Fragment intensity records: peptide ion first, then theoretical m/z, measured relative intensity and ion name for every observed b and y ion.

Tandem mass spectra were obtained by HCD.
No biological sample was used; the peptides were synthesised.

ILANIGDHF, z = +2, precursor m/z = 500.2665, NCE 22
227.175(41) = b2
298.213(7) = b3
303.145(2) = y2
387.182(2) = y7^2
412.255(5) = b4
417.727(1) = b8^2
443.725(6) = y8^2
475.194(19) = y4
525.340(4) = b5
588.278(6) = y5
702.321(16) = y6
773.358(100) = y7
886.442(18) = y8

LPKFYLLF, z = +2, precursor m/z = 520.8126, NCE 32
166.086(67) = y1
211.144(5) = b2
279.170(21) = y2
325.189(2) = b5^2
339.239(5) = b3
381.731(2) = b6^2
464.271(7) = y7^2
486.307(8) = b4
649.371(37) = b5
762.455(100) = b6
830.481(5) = y6
875.539(23) = b7
927.534(13) = y7

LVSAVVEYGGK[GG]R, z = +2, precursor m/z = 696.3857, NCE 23
175.119(7) = y1
213.160(18) = b2
300.192(7) = b3
371.229(33) = b4
417.257(3) = y2
461.741(3) = y7^2
470.297(45) = b5
474.278(10) = y3
511.275(3) = y8^2
531.300(39) = y4
546.793(5) = y9^2
569.366(17) = b6
590.309(62) = y10^2
639.844(10) = y11^2
694.363(43) = y5
698.408(12) = b7
823.406(64) = y6
861.472(9) = b8
918.493(4) = b9
922.474(100) = y7
1021.543(29) = y8
1092.580(8) = y9
1179.612(35) = y10
1217.652(4) = b11

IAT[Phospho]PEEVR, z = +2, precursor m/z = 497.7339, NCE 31
175.119(8) = y1
185.128(15) = b2
274.187(15) = y2
315.166(32) = y5^2
366.142(12) = b3
403.230(12) = y3
441.192(1) = y7^2
532.273(15) = y4
629.325(100) = y5
810.339(2) = y6
881.376(8) = y7

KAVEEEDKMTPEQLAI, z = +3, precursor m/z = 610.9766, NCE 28
132.102(44) = y1
200.139(3) = b2
203.139(38) = y2
299.208(6) = b3
316.223(3) = y3
428.250(5) = b4
530.753(2) = b9^2
557.293(6) = b5
581.276(28) = b10^2
629.803(4) = b11^2
670.377(4) = y6
686.336(6) = b6
694.324(41) = b12^2
758.353(100) = b13^2
814.895(41) = b14^2
850.414(22) = b15^2
929.457(2) = b8
1060.498(1) = b9
1161.546(5) = b10

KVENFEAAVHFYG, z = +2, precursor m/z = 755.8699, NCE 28
228.171(6) = b2
239.103(5) = y2
357.213(5) = b3
386.171(6) = y3
445.224(3) = b8^2
471.256(2) = b4
523.230(25) = y4
563.288(100) = b10^2
618.325(4) = b5
622.298(4) = y5
636.822(52) = b11^2
693.336(4) = y6
718.354(19) = b12^2
747.367(12) = b6
764.373(6) = y7
818.404(5) = b7
889.441(11) = b8
893.415(5) = y8
988.510(48) = b9
1040.484(4) = y9
1125.569(10) = b10
1154.526(4) = y10
1283.569(7) = y11
1382.638(3) = y12

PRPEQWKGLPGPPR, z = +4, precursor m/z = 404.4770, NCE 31
175.119(44) = y1
185.116(23) = y3^2
254.161(37) = b2
262.153(50) = y5^2
272.172(79) = y2
304.661(8) = b5^2
351.214(8) = b3
369.224(65) = y3
411.253(3) = y8^2
426.246(100) = y4
461.748(6) = b7^2
480.257(12) = b4
490.259(50) = b8^2
523.299(45) = y5
546.801(53) = b9^2
608.315(26) = b5
623.838(19) = b11^2
693.404(6) = y7
794.394(22) = b6
922.489(3) = b7
979.511(5) = b8

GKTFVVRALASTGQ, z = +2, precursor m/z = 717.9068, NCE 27
147.076(94) = y1
186.124(100) = b2
204.098(72) = y2
287.171(25) = b3
305.146(32) = y3
392.178(42) = y4
434.240(20) = b4
463.215(52) = y5
486.803(4) = b9^2
522.322(10) = b10^2
533.308(16) = b5
565.838(12) = b11^2
576.299(10) = y6
616.362(46) = b12^2
632.377(11) = b6
644.872(36) = b13^2
647.336(8) = y7
689.396(8) = y13^2
788.478(17) = b7
803.437(39) = y8
859.515(14) = b8
902.505(71) = y9
972.599(67) = b9
1001.574(54) = y10
1043.636(67) = b10
1130.668(30) = b11
1148.642(71) = y11
1231.716(43) = b12
1249.690(97) = y12
1288.737(36) = b13

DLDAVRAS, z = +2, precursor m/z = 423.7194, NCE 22
106.050(19) = y1
177.087(5) = y2
229.118(46) = b2
333.188(14) = y3
335.680(2) = b6^2
344.145(14) = b3
371.198(3) = b7^2
415.182(5) = b4
432.257(22) = y4
503.294(20) = y5
618.321(100) = y6
741.389(4) = b7

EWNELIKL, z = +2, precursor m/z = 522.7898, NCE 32
132.102(25) = y1
260.197(100) = y2
316.129(5) = b2
373.281(21) = y3
430.172(6) = b3
486.365(17) = y4
559.215(4) = b4
615.408(14) = y5
672.299(4) = b5
729.451(31) = y6
915.530(4) = y7

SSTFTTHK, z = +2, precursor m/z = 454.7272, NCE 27
147.113(24) = y1
175.071(47) = b2
276.119(5) = b3
284.172(19) = y2
317.171(5) = y5^2
367.695(58) = y6^2
385.219(13) = y3
411.211(40) = y7^2
486.267(65) = y4
633.336(92) = y5
734.383(100) = y6
821.415(13) = y7